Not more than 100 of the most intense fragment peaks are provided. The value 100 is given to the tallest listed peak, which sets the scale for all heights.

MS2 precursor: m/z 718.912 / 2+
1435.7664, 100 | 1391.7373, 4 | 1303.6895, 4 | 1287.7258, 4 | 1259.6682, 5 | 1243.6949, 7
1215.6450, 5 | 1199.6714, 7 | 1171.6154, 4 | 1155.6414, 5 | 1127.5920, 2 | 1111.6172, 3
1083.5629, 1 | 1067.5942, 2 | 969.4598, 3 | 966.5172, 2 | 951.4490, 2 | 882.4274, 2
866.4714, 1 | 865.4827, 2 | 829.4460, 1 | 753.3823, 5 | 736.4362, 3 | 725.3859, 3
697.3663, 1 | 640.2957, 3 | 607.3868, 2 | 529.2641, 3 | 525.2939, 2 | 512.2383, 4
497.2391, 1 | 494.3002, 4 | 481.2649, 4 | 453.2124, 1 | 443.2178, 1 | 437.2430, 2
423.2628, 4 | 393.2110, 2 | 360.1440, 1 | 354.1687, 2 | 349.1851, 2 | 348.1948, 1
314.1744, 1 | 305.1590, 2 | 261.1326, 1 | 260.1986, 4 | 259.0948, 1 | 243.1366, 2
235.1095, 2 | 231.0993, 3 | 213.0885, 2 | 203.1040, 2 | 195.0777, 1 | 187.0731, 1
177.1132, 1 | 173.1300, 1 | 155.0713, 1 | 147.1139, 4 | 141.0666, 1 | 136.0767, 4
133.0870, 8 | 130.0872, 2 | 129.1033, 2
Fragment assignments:
m/z 147.1139: y1 +K
m/z 260.1986: y2 +I
m/z 243.1366: b2 +EL
m/z 314.1744: b3 +A
m/z 529.2641: b5 +SQ
m/z 129.1033: y1-H2O
m/z 130.0872: y1-NH3
m/z 512.2383: b5-NH3
Best hit: ELASQIHRELIK, 0.90
Monoisotopic mass: 1435.8147 Da
Bond coverage: 5 of 11
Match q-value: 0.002
Source protein: Probable ATP-dependent RNA helicase DDX52 (DDX52, Q9Y2R4)
Protein positions: 245-256
Taxon: Homo sapiens
Order taken from the database: E1-L2, S4-Q5, I6-L10

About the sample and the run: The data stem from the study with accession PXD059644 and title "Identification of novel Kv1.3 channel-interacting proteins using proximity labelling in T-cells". organism=Homo sapiens. Protein cleavage by trypsin. These spectra were measured on Q Exactive. These are deconvoluted peaks, so an ion of higher charge, the precursor included, can appear at its 1+ m/z.